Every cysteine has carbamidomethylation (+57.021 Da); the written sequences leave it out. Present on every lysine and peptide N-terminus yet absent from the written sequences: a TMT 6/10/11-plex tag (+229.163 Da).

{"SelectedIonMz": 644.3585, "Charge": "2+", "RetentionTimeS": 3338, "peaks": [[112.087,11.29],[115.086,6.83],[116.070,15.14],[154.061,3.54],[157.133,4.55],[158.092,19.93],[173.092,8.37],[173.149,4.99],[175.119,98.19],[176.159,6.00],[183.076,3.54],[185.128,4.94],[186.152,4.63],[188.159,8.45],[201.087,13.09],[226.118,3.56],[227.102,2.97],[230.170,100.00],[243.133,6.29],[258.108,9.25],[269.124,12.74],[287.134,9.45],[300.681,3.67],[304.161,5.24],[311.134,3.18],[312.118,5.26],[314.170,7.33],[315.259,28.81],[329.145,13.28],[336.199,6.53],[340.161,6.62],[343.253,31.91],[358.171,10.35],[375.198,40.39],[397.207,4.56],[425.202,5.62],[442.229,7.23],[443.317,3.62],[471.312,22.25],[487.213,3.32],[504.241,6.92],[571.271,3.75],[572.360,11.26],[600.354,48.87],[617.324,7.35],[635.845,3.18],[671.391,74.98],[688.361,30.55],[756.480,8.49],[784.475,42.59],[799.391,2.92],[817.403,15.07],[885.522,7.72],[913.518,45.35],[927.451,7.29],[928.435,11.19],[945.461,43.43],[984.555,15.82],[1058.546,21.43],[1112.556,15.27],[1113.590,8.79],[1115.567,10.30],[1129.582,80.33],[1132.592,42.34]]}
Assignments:
112.087,immonium R-NH3
157.133,int(AL-CO)
158.092,y1-NH3
173.092,int(EA-CO)
175.119,y1
183.076,int(EA-H2O)
185.128,int(AL)
201.087,int(EA)
230.170,cleaved tag
243.133,int(LE)
258.108,int(QE)
287.134,y2-NH3
304.161,y2
311.134,int(QEA-H2O)
314.170,int(EAL)
315.259,a1
329.145,int(QEA)
343.253,b1
358.171,y3-NH3
375.198,y3
442.229,int(QEAL)
443.317,a2
471.312,b2
487.213,y4-NH3
504.241,y4
572.360,a3
600.354,b3
617.324,y5
635.845,prec-NH3++
671.391,b4
688.361,y6
756.480,a5
784.475,b5
799.391,y7-H2O
817.403,y7
885.522,a6
913.518,b6
927.451,y8-H2O
928.435,y8-NH3
945.461,y8
984.555,b7
1113.590,b8
Ranking:
1) IQEALEAER | confident, 99%
Modifications: only the fixed ones
Formula: C52[13C]4H95N14[15N]O19
Precursor error: -0.7 ppm
Intensity explained: 76%
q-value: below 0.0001
Protein: Myosin heavy chain 95F (jar, Q01989)
Position in protein: 928-936
Taxon: Drosophila melanogaster
Measured neutral mass: 1286.702 Da

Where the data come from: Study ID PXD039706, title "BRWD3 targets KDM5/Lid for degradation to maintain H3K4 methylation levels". Source species: Drosophila melanogaster. Recorded for this sample: material: embryos; time: 18-24 h after egg laying; extract: anti-HA immunoprecipitation; mixed conditions: BRWD3-HA IP and Oregon-R control IP, 3 replicates each. Peptides were produced with trypsin as the protease. Fragmentation was carried out by HCD, with Orbitrap Fusion as the instrument.